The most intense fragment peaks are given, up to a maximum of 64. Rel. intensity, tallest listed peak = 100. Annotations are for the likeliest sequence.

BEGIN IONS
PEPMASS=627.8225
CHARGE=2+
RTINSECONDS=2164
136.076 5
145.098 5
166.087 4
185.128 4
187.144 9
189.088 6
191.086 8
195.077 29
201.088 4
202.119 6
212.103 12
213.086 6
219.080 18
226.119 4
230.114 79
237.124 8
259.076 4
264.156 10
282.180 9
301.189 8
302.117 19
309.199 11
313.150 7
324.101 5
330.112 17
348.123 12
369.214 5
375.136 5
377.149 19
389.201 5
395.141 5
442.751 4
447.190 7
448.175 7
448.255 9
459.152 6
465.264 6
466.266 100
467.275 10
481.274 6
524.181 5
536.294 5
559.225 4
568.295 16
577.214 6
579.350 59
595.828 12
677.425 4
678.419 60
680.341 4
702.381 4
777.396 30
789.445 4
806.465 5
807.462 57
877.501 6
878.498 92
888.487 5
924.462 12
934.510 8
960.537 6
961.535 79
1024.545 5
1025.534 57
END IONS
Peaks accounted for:
* 185.128 = y1
* 191.086 = internal M[Oxidation]A-CO
* 201.088 = internal AE
* 202.119 = a2
* 212.103 = b2-H2O
* 213.086 = b2-NH3
* 219.080 = internal M[Oxidation]A
* 230.114 = b2
* 282.180 = y2
* 313.150 = b3-CH4SO
* 330.112 = internal M[Oxidation]AE-H2O
* 348.123 = internal M[Oxidation]AE
* 369.214 = y3
* 377.149 = b3
* 447.190 = internal M[Oxidation]AEV
* 448.255 = y4-H2O
* 466.266 = y4
* 559.225 = b5-H2O
* 568.295 = y10-H2O 2+
* 579.350 = y5
* 595.828 = p-CH4SO 2+
* 678.419 = y6
* 789.445 = y7-H2O
* 807.462 = y7
* 878.498 = y8
* 961.535 = y9-CH4SO
* 1025.534 = y9
Leading candidate: TQM[Oxidation]AEVLPSPR[Label:13C(6)15N(4)]
Confidence: 99%
Monoisotopic mass: 1253.6313 Da; Precursor error: -0.7 ppm; Backbone bonds with an ion: 9 of 10; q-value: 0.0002; Protein match: DNA topoisomerase 2-alpha (TOP2A, P11388); Position in protein: 1205-1215; Organism: Homo sapiens; Stretches of unproven order: T1-Q2

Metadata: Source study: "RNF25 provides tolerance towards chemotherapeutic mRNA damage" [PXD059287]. Organism(s): Homo sapiens. Sample details: strain: HAP1; material: cells; dose: 5 µM; time: 4 hours; extract: diGly (ubiquitin remnant) peptide enrichment. Digestion protease: trypsin. How were the spectra acquired? On Q Exactive Plus, using HCD.